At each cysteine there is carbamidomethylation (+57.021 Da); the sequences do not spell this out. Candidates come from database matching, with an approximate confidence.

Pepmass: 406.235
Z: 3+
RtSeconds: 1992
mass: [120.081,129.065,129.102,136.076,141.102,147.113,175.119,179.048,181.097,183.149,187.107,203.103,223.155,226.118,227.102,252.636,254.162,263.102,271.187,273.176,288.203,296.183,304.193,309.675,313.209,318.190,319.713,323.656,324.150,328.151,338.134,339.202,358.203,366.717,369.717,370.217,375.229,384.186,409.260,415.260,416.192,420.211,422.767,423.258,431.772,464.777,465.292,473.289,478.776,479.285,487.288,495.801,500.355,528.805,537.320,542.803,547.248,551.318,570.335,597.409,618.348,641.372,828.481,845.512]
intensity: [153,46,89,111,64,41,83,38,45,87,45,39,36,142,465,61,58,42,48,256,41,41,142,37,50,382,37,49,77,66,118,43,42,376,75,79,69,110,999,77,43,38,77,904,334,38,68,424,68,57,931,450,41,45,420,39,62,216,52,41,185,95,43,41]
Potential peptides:
- RRPPQPIQQP, 0.99
Modifications: none | Formula: C53H89N19O14 | Theoretical neutral mass: 1215.6836 Da | Explained intensity: 42% | Bonds covered: 7 of 9 | From protein: Disintegrin and metalloproteinase domain-containing protein 10 (ADAM10, O14672) | Neutral mass: 1215.683 Da | Termini: one end was not made by the enzyme
Explained peaks: 226.118: y2-18, 227.102: y2-17, 254.162: b4^2+, 296.183: b2-17, 309.675: b5-17^2+, 313.209: b2, 318.190: b5^2+, 339.202: internal-QPI, 358.203: b6-17^2+, 366.717: b6^2+, 423.258: b7^2+, 478.776: b8-17^2+, 487.288: b8^2+, 542.803: b9-17^2+, 551.318: b9^2+, 618.348: b5-17, 828.481: b7-17, 845.512: b7

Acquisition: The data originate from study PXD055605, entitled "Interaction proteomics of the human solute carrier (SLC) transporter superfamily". Derived from Homo sapiens. Sample conditions: strain: HEK 293 Jump In T-REx; material: cells; genotype: overexpression of strep-HA-tagged SLC15A3; treatment: doxycycline induction; dose: 1 µg/mL doxycycline; time: 24 h induction; medium: high-glucose DMEM with 10% FBS; extract: StrepTactin affinity purification. Digestion enzyme: trypsin. Instrument and fragmentation method: Q Exactive, HCD.